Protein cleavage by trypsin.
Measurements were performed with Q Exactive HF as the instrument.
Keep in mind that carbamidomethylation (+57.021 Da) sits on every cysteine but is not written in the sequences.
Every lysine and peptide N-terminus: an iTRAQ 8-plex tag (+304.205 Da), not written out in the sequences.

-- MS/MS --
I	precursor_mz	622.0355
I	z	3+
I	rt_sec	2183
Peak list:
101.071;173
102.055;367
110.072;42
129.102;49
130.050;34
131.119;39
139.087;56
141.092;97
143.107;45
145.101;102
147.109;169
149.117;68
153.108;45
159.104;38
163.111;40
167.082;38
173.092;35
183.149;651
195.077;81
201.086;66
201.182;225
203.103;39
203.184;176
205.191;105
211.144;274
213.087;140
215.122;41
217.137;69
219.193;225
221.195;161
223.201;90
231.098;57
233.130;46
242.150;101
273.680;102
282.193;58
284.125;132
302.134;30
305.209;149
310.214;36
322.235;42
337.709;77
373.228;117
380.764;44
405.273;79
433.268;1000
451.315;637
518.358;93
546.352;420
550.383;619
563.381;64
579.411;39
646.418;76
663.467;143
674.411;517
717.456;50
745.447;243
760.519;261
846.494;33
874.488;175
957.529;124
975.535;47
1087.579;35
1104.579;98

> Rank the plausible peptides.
{"QLQAETEPIVK": "99%"}

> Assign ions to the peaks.
imm. Q	101.071
imm. E	102.055
int AE-CO	173.092
int PI-CO	183.149
int AE	201.086
int ET-CO	203.103
int PI	211.144
int ET-H2O	213.087
int ET	231.098
int LQ	242.150
int AET-H2O	284.125
int AET	302.134
cleaved tag	305.209
y_4 2+	380.764
a_1	405.273
b_1	433.268
y_1	451.315
a_2	518.358
b_2	546.352
y_2	550.383
a_3	646.418
y_3	663.467
b_3	674.411
a_4	717.456
b_4	745.447
y_4	760.519
a_5	846.494
b_5	874.488
b_6-H2O	957.529
b_6	975.535
b_7	1104.579

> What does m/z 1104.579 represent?
m/z 1104.579 = b_7; the first 7 residues (QLQAETE), charge 1+.

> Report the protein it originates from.
Eukaryotic translation initiation factor 3 subunit E (EIF3E, A0A8C2R2N2), residues 83 to 93.

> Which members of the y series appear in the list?
y1, y2, y3 and y4.